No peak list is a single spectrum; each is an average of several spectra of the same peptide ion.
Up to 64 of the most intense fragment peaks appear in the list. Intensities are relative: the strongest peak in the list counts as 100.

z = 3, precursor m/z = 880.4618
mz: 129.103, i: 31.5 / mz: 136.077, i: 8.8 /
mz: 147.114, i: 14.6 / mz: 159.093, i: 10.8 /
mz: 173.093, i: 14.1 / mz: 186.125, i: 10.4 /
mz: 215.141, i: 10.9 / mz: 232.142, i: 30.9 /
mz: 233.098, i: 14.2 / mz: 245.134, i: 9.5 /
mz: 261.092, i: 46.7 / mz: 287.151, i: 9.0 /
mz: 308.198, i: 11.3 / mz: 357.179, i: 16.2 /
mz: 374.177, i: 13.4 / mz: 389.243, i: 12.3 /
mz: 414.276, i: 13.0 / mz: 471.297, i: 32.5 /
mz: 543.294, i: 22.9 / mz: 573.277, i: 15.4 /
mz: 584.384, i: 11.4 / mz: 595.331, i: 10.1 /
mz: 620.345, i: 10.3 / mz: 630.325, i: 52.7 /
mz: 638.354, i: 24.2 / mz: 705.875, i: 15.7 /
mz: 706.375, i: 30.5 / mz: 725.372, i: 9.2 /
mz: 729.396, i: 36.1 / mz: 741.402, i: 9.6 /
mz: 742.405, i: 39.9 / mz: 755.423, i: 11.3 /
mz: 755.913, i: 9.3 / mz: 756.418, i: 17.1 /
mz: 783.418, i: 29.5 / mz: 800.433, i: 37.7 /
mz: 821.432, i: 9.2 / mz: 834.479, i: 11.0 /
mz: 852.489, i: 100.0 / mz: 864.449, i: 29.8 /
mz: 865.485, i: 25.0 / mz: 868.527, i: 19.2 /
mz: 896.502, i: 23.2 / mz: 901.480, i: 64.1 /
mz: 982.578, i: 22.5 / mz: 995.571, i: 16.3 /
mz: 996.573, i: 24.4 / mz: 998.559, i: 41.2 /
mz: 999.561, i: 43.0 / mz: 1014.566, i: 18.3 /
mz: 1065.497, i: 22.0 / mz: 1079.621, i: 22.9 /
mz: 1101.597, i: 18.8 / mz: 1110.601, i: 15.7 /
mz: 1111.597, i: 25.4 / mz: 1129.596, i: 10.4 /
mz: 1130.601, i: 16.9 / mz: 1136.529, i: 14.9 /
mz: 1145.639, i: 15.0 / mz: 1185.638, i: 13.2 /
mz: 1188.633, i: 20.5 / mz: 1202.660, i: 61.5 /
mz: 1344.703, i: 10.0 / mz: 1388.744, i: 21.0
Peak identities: y1-H2O at 129.10; b2++ at 136.08; y1 at 147.11; y3-H2O++ at 186.13; y3 at 389.24; b5 at 573.28; b13++ at 705.88; b14++ at 755.42; b14++ iso1 at 755.91; y7-NH3 at 756.42; b7 at 783.42; b8 at 896.50; b9 at 995.57; y9 at 999.56; b10 at 1110.60; y10 at 1130.60; y12 at 1344.70
Rank 1: NRSNTPILVDGKDVMPEVN[+0.9840]AVLEK (99%)
Mods: deamidation on N19; Bonds covered: 12 of 23; Source protein: Glucose-6-phosphate isomerase (pgi, P0A6T1); Species: Escherichia coli; Residues whose order the peaks leave open: N1-R2, S3-T5, P6-I7, G11-K12, P16-V21, L22-E23

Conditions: Taxon: Escherichia coli. Fragmentation: HCD.